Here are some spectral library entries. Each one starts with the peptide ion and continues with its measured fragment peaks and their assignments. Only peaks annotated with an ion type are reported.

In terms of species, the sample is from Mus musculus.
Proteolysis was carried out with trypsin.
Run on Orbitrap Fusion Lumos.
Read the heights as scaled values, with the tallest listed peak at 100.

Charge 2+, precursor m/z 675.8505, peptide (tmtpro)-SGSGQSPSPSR
158.092 2 y1-NH3
175.118 9 y1
262.150 15 y2
305.214 3 intact tag
342.177 14 y3-NH3
359.204 4 y3
392.245 4 b1
449.268 2 b2
526.261 5 y5-NH3
536.299 2 b3
543.288 9 y5
593.321 3 b4
613.293 2 y6-NH3
630.321 4 y6
666.844 5 p-H2O²⁺
693.382 3 a5
721.378 8 b5
758.381 2 y7
780.416 3 a6
790.400 2 b6-H2O
808.411 10 b6
815.400 3 y8
902.428 3 y9
959.452 7 y10
964.500 2 a8
992.494 5 b8
1350.692 100 p
Confidence: 0.99

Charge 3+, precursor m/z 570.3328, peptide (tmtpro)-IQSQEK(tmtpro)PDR
112.087 9 immonium R-NH3
158.092 13 y1-NH3
175.119 100 y1
273.119 7 y2-NH3
305.214 70 intact tag
370.171 21 y3-NH3
387.198 35 y3
390.303 19 a1
410.253 10 y4²⁺
418.298 44 b1
546.356 21 b2
615.378 6 b3-H2O
633.387 15 b3
646.350 14 y8²⁺
661.897 12 b6²⁺
761.444 12 b4
819.499 15 y4
890.487 17 b5
948.540 8 y5
1076.601 5 y6
1163.630 25 y7
1273.675 6 y8-H2O
1274.661 8 y8-NH3
1291.688 26 y8
Confidence: 0.99

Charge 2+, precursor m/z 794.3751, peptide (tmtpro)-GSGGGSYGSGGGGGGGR
158.092 5 y1-NH3
175.119 13 y1
289.161 3 y3
305.214 5 intact tag
362.235 6 b1
574.269 6 y8
661.300 4 y9
701.296 5 y10-NH3
707.362 7 b6
718.321 9 y10
785.368 5 p-H2O²⁺
870.426 6 b7
881.383 7 y11
968.416 4 y12
1025.437 3 y13
1139.480 8 y15
1226.513 6 y16
1587.746 100 p
Confidence: 0.99